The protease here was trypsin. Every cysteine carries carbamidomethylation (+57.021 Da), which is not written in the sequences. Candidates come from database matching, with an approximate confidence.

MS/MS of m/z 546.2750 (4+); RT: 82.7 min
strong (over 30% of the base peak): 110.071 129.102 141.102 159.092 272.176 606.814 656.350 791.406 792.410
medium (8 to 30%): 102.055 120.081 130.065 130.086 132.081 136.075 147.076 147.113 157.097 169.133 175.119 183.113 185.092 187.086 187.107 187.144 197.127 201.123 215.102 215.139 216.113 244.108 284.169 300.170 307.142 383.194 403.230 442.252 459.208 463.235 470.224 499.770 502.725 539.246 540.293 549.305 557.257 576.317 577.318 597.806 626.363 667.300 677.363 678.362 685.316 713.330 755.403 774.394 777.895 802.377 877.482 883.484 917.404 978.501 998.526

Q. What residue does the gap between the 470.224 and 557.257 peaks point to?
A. The residue mass of serine (S) is 87.032, which matches the gap of 87.033.

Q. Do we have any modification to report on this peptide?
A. No modification to report.

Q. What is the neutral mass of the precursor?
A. 2181.071 Da; that is (m/z − 1.00728) times 4.

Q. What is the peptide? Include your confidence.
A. SPVADSAGWVDVDKETLQHK (confidence 0.99)

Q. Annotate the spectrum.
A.
- 102.055: Imm-E
- 110.071: Imm-H
- 129.102: y1-H2O
- 130.086: y1-NH3
- 147.113: y1
- 157.097: a2
- 159.092: Imm-W
- 169.133: internal PV-CO
- 185.092: b2
- 187.107: internal VD-CO
- 187.144: internal TL-CO
- 197.127: internal PV
- 215.102: internal VD
- 215.139: internal TL
- 216.113: internal GW-CO
- 244.108: internal GW
- 284.169: y2
- 383.194: internal PVAD
- 442.252: y7++
- 470.224: b5
- 499.770: y8++
- 539.246: b6-H2O
- 540.293: y9-H2O++
- 549.305: y9++
- 557.257: b6
- 597.806: y10-H2O++
- 606.814: y10++
- 626.363: y5
- 656.350: y11++
- 667.300: b8-H2O
- 685.316: b8
- 755.403: y6
- 777.895: y13++
- 998.526: y8
Probably co-isolated: LWNTLGVCK [z=2] - b2 300.170, y2 307.142, y4 463.235, y5 576.317, y6 677.363, y7 791.406